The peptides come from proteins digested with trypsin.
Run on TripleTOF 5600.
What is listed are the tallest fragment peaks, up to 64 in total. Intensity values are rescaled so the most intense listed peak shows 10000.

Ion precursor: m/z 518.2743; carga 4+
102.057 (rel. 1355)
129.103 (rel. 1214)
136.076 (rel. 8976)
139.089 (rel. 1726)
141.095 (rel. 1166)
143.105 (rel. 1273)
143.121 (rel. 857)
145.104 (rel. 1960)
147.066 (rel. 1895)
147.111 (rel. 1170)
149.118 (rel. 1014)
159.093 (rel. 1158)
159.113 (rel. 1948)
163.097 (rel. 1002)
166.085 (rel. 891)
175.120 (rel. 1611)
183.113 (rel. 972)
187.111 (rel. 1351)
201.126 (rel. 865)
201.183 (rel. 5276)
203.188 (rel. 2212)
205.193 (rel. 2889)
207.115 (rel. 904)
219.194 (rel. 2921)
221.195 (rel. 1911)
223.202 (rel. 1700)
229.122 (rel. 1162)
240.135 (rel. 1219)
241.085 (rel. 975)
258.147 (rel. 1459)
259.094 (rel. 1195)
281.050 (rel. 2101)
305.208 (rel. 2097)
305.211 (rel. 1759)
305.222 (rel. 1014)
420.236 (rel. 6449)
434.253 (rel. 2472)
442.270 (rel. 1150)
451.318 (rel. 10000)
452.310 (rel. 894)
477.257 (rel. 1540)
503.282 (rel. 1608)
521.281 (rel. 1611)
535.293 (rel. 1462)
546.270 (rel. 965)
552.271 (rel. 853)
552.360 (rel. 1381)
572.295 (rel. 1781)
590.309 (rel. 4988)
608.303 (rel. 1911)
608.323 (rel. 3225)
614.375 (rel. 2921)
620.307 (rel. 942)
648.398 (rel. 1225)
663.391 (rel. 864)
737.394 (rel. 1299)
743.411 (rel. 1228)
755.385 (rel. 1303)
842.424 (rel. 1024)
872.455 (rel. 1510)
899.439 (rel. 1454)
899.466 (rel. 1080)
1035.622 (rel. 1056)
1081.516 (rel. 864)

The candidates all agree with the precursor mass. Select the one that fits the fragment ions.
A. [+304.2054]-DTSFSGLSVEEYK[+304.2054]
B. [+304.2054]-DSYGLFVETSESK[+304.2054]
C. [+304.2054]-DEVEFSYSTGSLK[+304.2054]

Selected: A, [+304.2054]-DTSFSGLSVEEYK[+304.2054]. Matched fragment ions of the b and y series: 10 for A, 2 for B and 2 for C.

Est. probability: 99%
Identified fragments:
136.076	Y immonium
305.211	cleaved tag
420.236	b1
451.318	y1
477.257	y5-H2O²⁺
503.282	b2-H2O
521.281	b2
590.309	b3-H2O
608.323	b3
614.375	y2
743.411	y3
755.385	b4
842.424	b5
872.455	y4
899.439	b6